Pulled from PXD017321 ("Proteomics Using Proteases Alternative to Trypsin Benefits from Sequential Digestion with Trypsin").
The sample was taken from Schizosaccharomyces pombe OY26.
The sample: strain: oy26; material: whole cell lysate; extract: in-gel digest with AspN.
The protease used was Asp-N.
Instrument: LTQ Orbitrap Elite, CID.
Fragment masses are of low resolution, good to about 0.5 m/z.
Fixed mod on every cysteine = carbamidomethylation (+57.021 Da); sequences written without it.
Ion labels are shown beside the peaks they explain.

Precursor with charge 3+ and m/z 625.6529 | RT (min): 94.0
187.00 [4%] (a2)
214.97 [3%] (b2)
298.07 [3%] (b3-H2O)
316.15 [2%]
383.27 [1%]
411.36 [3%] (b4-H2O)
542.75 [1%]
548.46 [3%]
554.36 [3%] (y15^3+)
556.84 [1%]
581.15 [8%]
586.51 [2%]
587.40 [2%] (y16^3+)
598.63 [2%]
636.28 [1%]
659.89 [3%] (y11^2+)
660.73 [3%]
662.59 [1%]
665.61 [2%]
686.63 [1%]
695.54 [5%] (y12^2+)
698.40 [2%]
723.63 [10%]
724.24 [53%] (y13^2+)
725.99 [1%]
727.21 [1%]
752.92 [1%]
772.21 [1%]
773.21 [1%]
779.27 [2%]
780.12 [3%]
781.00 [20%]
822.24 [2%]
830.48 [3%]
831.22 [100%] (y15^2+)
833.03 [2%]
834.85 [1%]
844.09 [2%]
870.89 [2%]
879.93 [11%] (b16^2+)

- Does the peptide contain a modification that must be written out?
  None to report.

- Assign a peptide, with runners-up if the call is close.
  DVTIGAFSSLHRICEAV (confidence 0.99)

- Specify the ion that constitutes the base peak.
  m/z 831.22, ion y15^2+, the last 15 residues (TIGAFSSLHRICEAV), charge 2+.

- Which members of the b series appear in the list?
  b2 and b16.

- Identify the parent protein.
  ATP-dependent 6-phosphofructokinase (pfk1, O42938), residues 352 to 368.